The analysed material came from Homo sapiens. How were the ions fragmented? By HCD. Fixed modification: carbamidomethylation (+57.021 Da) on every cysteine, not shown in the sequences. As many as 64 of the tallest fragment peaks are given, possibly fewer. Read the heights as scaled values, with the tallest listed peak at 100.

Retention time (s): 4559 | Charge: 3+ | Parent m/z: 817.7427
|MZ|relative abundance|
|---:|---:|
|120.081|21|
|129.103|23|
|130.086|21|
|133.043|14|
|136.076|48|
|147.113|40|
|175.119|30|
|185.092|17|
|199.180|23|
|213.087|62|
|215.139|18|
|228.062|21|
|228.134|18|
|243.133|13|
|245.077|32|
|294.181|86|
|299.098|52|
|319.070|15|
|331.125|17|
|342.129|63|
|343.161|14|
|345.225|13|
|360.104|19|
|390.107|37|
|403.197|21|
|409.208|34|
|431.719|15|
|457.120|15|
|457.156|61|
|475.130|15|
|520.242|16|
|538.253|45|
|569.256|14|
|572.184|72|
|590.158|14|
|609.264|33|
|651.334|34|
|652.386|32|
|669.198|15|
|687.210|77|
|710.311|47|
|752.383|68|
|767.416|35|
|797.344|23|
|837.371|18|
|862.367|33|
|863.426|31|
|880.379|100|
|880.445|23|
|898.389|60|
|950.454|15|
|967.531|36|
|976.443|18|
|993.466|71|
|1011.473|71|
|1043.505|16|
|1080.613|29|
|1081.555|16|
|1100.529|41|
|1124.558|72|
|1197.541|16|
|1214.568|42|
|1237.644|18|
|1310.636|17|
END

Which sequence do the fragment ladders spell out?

From precursor m/z 817.7427 and charge 3+, the neutral mass comes to 2450.206 Da.

The y series is read from the C-terminus and starts from water plus a proton (19.018):
y1 147.113: +128.095 = K
y2 294.181: +147.068 = F
y3 409.208: +115.027 = D
y4 538.253: +129.045 = E
y5 651.334: +113.081 = L/I
y6 752.383: +101.049 = T
y7 880.445: +128.062 = Q
y8 1043.505: +163.060 = Y
y9 1100.529: +57.024 = G
y10 1214.568: +114.039 = N
Beyond the last y ion, up to the whole peptide (MH+): 1236.65 = an open gap

Reading from the N-terminal end, the b series starts at a proton (1.007):
b ion 343.161: +342.154 = an open gap
b ion 609.264: +266.103 = maybe E + H; order not shown
b ion 710.311: +101.047 = T
b ion 797.344: +87.033 = S
b ion 898.389: +101.045 = T
b ion 1011.473: +113.084 = L/I
b ion 1124.558: +113.085 = L/I
b ion 1237.644: +113.086 = L/I

The steps fix <342.154><266.103>TSTLLLNGYQTLEDFK, where a mass stands for residues that they leave open. Mass does not tell L from I, so L stands for either.

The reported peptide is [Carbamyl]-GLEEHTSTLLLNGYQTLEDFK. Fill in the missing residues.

- [Carbamyl]-GLE: calculated 342.154, observed 342.154
- EH: calculated 266.102, observed 266.103
Calculated mass 2450.197 Da; observed 2450.206 Da.

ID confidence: 99%
Fragment assignments: 147.11 is y1, 294.18 is y2, 409.21 is y3, 538.25 is y4, 651.33 is y5, 752.38 is y6, 880.45 is y7, 1043.51 is y8, 1100.53 is y9, 1214.57 is y10, 343.16 is b3, 609.26 is b5, 710.31 is b6, 797.34 is b7, 898.39 is b8, 1011.47 is b9, 1124.56 is b10, 1237.64 is b11, 129.10 is y1-H2O, 130.09 is y1-NH3, 520.24 is y4-H2O, 431.72 is y7-H2O²⁺, 1197.54 is y10-NH3, 1310.64 is y11-NH3, 880.38 is b8-H2O, 993.47 is b9-H2O, 215.14 is internal TL, 228.13 is internal LN, 243.13 is internal LE, 245.08 is internal ED, 120.08 is imm F, 136.08 is imm Y